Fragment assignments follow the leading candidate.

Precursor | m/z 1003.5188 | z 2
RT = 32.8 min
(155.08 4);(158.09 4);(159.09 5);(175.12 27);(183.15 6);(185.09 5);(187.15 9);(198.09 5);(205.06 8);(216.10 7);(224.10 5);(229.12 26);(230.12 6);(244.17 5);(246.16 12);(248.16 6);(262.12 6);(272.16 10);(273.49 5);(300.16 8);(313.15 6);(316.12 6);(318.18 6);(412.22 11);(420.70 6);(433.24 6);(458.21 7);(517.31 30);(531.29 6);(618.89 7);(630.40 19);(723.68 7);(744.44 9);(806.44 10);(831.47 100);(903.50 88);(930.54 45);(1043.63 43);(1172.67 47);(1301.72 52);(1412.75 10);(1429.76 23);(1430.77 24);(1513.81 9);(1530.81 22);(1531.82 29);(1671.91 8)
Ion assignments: 175.12: y1+; 246.16: y2+; 517.31: y5+; 630.40: y6+; 744.44: y7+; 831.47: y8+; 930.54: y9+; 1043.63: y10+; 1172.67: y11+; 1301.72: y12+; 1429.76: y13+; 1530.81: y14+; 272.16: b3+; 158.09: y1-NH3+; 1412.75: y13-NH3+; 412.22: b5-CH4SO+; 458.21: b5-H2O+; 244.17: a3+; 205.06: internal-GM[Oxidation]; 230.12: internal-TQ; 1430.77: y13+ isotope
Candidate sequences:
1. TGIGM[Oxidation]TQEELVSNLGTIAR (0.99)
Chemical formula: C83H144N24O31S
Precursor error: +4.0 ppm
Explained intensity: 64%
Bonds covered: 13 of 18
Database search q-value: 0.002
Precursor neutral mass: 2005.023 Da
Specificity: one end was not made by the enzyme
Residues the ladder does not order: T1-I3, G4-M5, G15-I17

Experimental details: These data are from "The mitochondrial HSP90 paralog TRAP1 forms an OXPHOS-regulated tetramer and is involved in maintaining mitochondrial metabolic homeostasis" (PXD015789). Derived from Homo sapiens. Experimental condition: strain: HEK293T; material: mitochondrial lysate pull-down; treatment: bait: TRAP1 E115A/R402A (low ATPase). Proteolysis was carried out with trypsin. Instrument and fragmentation method: Q Exactive, HCD.